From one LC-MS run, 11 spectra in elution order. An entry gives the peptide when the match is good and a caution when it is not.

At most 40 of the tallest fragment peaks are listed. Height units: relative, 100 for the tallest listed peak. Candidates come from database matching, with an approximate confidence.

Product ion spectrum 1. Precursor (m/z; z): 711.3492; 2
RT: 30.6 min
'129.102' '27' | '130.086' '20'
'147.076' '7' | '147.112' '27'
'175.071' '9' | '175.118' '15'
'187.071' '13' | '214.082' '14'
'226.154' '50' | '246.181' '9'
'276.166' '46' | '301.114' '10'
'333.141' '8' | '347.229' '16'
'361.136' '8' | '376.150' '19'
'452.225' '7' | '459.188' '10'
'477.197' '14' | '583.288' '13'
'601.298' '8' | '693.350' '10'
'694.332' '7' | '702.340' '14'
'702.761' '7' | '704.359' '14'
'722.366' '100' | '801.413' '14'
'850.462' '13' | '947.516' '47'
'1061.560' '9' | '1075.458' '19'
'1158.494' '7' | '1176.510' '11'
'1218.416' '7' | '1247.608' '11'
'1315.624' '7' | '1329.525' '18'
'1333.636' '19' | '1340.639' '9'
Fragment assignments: 147.112 y1 +K | 246.181 y2 +V | 347.229 y3 +T | 722.366 y6 +PYD | 850.462 y7 +K | 947.516 y8 +P | 1061.560 y9 +N | 1247.608 y11 +GE | 175.071 b2 +SS | 361.136 b4 +GE | 1075.458 b10 | 1176.510 b11 +T | 129.102 y1-H2O | 130.086 y1-NH3 | 704.359 y6-H2O | 214.082 b3-H2O | 1158.494 b11-H2O | 147.076 a2 | 333.141 a4 | 702.340 precursor-H2O^2 | 187.071 GE internal | 226.154 PK internal | 301.114 GEN internal | 376.150 PYD internal | 477.197 PYDT internal | 601.298 PKPYD internal
Putative IDs: {"SSGENPKPYDTVK": "confident"}
Backbone bonds with an ion: 8 of 12

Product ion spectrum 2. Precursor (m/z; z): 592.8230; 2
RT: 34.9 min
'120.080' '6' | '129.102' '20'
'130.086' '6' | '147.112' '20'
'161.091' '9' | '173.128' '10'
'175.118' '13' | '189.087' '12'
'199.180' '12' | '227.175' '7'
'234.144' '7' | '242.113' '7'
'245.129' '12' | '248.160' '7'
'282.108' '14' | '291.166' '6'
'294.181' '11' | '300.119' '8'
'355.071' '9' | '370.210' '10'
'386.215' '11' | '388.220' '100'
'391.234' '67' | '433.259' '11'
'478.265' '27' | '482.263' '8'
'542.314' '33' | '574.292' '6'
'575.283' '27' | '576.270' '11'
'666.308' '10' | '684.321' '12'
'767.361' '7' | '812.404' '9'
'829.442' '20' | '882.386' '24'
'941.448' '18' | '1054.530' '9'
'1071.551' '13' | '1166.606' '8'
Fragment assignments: 175.118 y1 +R | 386.215 y4 +PGG | 542.314 y5 +R | 1071.551 y10 | 227.175 b2 +IL | 812.404 y8-NH3 | 941.448 y9-NH3 | 1054.530 y10-NH3 | 199.180 a2
Putative IDs: {"ILEATDRPGGR": "confident"}
Backbone bonds with an ion: 5 of 10

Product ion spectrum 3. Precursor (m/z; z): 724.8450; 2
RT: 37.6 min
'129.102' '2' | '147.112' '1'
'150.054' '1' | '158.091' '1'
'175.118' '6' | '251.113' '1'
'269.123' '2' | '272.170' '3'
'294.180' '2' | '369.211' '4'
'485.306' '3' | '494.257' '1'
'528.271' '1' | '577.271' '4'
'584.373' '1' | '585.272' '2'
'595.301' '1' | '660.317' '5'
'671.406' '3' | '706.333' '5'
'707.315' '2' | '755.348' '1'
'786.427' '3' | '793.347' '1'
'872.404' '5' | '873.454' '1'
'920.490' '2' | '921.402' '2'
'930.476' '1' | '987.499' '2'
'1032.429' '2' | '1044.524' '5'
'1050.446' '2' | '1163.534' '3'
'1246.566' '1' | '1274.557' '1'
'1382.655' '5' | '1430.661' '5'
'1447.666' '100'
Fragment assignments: none
Putative IDs: not identified

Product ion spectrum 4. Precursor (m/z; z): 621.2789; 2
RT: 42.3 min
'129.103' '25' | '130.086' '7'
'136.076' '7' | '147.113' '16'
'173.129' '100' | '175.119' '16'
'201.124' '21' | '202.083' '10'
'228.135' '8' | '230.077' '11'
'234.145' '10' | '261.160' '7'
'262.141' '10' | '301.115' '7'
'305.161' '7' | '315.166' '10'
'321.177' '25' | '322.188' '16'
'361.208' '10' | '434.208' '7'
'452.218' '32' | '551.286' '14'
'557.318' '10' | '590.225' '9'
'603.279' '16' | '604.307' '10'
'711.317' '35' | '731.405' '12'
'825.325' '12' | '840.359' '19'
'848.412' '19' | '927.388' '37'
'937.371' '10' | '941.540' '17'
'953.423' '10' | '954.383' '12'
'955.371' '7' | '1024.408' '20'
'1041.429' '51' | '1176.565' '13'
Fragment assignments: 147.113 y1 +K | 234.145 y2 +S | 321.177 y3 +S | 452.218 y4 +M | 551.286 y5 +V | 711.317 y6 +C(cam) | 840.359 y7 +E | 927.388 y8 +S | 1041.429 y9 +N | 201.124 b2 +SL | 315.166 b3 +N | 129.103 y1-H2O | 130.086 y1-NH3 | 434.208 y4-H2O | 1024.408 y9-NH3 | 173.129 a2 | 202.083 NS internal | 228.135 LN internal
Putative IDs: {"SLNSEC(cam)VMSSK": "likely"}

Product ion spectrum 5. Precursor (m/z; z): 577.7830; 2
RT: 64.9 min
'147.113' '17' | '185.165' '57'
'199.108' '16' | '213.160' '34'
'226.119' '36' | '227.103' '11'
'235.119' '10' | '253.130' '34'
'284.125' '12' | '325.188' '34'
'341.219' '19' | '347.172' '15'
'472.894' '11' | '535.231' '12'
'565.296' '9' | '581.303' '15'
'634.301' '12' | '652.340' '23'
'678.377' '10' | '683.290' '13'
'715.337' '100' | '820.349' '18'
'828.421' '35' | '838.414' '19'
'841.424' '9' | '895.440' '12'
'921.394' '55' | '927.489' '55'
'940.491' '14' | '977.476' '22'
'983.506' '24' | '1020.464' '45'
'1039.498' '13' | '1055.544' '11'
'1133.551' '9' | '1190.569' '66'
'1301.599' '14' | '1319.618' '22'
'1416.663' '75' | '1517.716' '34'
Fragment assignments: 253.130 y2 +PH | 581.303 y5 +SQL | 652.340 y6 +A | 838.414 y7 +W | 895.440 y8 +G | 235.119 y2-H2O
Putative IDs: {"TGTGWASQLPH": "probable"}
Backbone bonds with an ion: 5 of 10

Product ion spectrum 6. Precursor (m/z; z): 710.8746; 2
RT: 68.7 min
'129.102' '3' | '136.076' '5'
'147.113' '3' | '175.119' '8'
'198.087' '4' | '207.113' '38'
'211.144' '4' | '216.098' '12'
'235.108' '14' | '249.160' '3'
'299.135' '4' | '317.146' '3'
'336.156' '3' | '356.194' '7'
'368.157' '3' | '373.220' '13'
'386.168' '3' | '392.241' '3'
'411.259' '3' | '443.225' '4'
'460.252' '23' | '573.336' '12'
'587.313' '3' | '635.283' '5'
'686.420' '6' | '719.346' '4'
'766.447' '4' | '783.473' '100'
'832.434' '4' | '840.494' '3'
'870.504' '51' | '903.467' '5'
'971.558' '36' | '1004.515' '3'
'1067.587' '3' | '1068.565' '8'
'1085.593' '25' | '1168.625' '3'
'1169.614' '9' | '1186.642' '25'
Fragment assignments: 175.119 y1 +R | 373.220 y3 +PT | 460.252 y4 +S | 573.336 y5 +L | 686.420 y6 +L | 783.473 y7 +P | 392.241 y7^2 | 870.504 y8 +S | 971.558 y9 +T | 1085.593 y10 +N | 1186.642 y11 +T | 235.108 b2 +SF | 336.156 b3 +T | 356.194 y3-NH3 | 443.225 y4-NH3 | 766.447 y7-NH3 | 1067.587 y10-H2O | 1068.565 y10-NH3 | 1168.625 y11-H2O | 1169.614 y11-NH3 | 207.113 a2 | 198.087 TN-H2O internal | 211.144 PL internal | 216.098 TN internal | 299.135 TNT-H2O internal | 317.146 TNT internal | 411.259 SPLL internal
Putative IDs: {"SFTNTSPLLSPTR": "confident"}
Backbone bonds with an ion: 10 of 12

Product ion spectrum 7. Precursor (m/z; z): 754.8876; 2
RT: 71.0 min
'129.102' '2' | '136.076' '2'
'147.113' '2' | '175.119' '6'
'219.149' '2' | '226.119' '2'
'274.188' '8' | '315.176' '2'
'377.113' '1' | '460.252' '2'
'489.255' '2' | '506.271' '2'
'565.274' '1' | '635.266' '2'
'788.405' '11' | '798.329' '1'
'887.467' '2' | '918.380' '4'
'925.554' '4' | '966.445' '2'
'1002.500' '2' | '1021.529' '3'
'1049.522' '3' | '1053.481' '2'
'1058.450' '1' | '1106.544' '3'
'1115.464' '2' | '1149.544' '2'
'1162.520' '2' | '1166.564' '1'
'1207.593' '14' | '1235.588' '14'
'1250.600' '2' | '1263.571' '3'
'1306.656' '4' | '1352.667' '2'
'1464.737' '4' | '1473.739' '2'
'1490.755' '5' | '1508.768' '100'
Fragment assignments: 175.119 y1 +R | 274.188 y2 +V | 460.252 y4 +GE | 1049.522 b11 | 1106.544 b12 +G | 1235.588 b13 +E | 1149.544 y11-NH3 | 1250.600 y12-NH3 | 1021.529 a11 | 1207.593 a13 | 1508.768 precursor
Putative IDs: {"GALTGQLGLSEGEVR with a sodium ion in place of a proton (+21.982 Da) (unlocalised)": "possible"}

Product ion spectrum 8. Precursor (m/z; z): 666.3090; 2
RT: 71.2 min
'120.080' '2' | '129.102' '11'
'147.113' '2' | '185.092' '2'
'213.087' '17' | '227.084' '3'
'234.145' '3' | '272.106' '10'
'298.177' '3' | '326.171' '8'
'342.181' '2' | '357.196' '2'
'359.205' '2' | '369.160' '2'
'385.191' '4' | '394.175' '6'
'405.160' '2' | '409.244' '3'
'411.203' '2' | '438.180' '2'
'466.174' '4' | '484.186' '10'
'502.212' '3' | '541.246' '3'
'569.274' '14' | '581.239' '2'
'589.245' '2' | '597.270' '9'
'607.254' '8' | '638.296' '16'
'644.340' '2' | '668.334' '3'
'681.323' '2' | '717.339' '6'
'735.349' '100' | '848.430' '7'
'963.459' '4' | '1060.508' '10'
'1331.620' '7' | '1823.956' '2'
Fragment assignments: 147.113 y1 +K | 234.145 y2 +S | 394.175 y3 +C(cam) | 541.246 y4 +F | 638.296 y5 +P | 735.349 y6 +P | 848.430 y7 +I | 963.459 y8 +D | 1060.508 y9 +P | 272.106 b2 +C(pyrocam)K | 369.160 b3 +P | 484.186 b4 +D | 597.270 b5 +I | 129.102 y1-H2O | 717.339 y6-H2O | 466.174 b4-H2O | 569.274 a5 | 1331.620 precursor | 185.092 PD-CO internal | 213.087 PD internal | 326.171 PDI internal | 342.181 PPF internal | 405.160 PFC(cam) internal | 502.212 PPFC(cam) internal | 589.245 PPFC(cam)S internal | 120.080 imm. F
Putative IDs: {"C(pyrocam)KPDIPPFC(cam)SK": "likely"}

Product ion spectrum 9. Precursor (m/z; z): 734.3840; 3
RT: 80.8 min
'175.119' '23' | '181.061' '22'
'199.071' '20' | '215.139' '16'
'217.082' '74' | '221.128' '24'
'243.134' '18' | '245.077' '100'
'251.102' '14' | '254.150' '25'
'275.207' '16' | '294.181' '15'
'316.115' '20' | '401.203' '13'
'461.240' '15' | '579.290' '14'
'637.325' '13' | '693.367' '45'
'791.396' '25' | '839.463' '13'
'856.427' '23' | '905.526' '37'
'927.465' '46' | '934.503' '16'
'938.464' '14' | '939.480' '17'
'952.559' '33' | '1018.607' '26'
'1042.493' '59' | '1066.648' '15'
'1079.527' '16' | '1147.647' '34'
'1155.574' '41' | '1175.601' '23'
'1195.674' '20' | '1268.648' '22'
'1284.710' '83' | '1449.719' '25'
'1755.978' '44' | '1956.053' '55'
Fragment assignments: 275.207 y2 +KK | 905.526 y8 | 1018.607 y9 +L | 1147.647 y10 +E | 1284.710 y11 +H | 1755.978 y15 | 1956.053 y17 +AE | 245.077 b2 +DE | 316.115 b3 +A | 934.503 y16-NH3^2 | 217.082 a2 | 215.139 TL internal | 243.134 EL internal
Putative IDs: {"DEAETELKHELSTLESLKK selected as M+1": "probable"}
Backbone bonds with an ion: 8 of 18

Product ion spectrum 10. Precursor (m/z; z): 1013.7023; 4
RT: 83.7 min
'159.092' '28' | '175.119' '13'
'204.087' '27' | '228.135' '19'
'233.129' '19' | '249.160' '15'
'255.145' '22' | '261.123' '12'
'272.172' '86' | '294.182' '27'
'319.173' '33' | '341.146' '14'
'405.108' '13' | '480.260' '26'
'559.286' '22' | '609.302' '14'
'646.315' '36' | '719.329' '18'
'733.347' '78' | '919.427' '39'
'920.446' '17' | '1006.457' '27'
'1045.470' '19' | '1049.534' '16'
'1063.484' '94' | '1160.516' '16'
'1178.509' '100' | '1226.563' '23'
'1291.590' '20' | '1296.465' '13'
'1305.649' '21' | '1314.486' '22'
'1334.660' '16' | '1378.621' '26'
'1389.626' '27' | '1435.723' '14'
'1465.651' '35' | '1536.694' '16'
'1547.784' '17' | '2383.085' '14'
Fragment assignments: 175.119 y1 +R | 319.173 y3 +GS | 719.329 y7 | 1226.563 y12 | 1389.626 y13 +Y | 1536.694 y14 +F
Putative IDs: {"VGTETFPNEFTSGDGQPAHNSFGHFYGSSYITSPDGSR selected as M+1": "possible"}

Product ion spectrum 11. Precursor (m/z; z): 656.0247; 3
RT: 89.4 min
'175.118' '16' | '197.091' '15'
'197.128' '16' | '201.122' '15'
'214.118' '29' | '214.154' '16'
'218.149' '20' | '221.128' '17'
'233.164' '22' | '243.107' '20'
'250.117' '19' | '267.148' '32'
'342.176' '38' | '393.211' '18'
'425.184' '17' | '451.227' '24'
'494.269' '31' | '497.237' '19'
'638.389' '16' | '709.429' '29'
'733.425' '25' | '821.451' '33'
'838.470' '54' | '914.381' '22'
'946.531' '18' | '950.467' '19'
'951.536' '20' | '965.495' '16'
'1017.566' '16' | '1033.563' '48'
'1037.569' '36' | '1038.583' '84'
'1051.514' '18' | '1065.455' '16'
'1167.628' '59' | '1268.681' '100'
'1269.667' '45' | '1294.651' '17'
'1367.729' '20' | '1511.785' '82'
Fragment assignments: 218.149 y2 +AK | 638.389 y5 +H(cam)LL | 709.429 y6 +A | 838.470 y7 +E | 951.536 y8 +I | 1038.583 y9 +S | 1167.628 y10 +E | 1268.681 y11 +T | 1367.729 y12 +V | 1511.785 y14 +GS | 214.118 b2 +VN | 342.176 b3 +Q | 201.122 y2-NH3 | 821.451 y7-NH3 | 197.091 b2-NH3 | 494.269 b5-H2O | 243.107 NQ internal
Putative IDs: {"VNQIGSVTESIEAH(cam)LLAK": "likely"}

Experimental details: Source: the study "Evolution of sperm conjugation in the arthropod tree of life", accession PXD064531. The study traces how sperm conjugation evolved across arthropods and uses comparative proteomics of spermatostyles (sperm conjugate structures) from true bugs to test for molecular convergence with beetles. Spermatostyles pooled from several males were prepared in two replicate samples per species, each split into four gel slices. Conditions of this sample: organism: Cuerna striata; material: spermatostyles (pooled from several males); extract: SDS-PAGE gel slice, in-gel tryptic digest; fraction: gel slice 3. Peptides were generated by digestion with trypsin. Analysis was carried out on Orbitrap Fusion Lumos.